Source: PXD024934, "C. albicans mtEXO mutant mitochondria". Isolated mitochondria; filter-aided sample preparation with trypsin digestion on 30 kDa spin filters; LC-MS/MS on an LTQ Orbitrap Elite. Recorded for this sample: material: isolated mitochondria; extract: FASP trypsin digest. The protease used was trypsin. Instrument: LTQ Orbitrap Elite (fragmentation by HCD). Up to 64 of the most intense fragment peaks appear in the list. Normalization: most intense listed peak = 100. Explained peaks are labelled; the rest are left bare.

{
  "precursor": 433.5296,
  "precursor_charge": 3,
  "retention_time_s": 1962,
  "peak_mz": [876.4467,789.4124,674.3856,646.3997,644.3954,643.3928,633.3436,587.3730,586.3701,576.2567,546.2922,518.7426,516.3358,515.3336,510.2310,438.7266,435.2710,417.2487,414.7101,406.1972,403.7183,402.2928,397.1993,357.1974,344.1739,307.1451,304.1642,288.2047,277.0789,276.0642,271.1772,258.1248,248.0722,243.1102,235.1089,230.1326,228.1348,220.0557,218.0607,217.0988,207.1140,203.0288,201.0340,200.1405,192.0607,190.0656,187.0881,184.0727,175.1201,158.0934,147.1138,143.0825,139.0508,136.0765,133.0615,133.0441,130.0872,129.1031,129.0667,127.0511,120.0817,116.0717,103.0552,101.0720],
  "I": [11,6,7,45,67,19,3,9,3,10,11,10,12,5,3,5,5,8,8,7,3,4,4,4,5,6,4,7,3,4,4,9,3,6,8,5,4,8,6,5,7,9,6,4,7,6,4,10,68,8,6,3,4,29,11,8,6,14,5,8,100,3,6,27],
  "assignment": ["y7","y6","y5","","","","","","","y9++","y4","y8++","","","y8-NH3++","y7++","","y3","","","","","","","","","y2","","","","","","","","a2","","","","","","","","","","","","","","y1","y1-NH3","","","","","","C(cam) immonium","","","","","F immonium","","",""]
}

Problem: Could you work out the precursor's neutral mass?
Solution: Neutral mass: 1297.567 Da; formula: (m/z − 1.00728) × 3.

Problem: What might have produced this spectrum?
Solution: FDC[+57.0215]SDKELER [confident, 99%]

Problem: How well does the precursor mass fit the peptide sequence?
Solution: Using the theoretical m/z of 433.5276, one obtains an error of +4.7 ppm.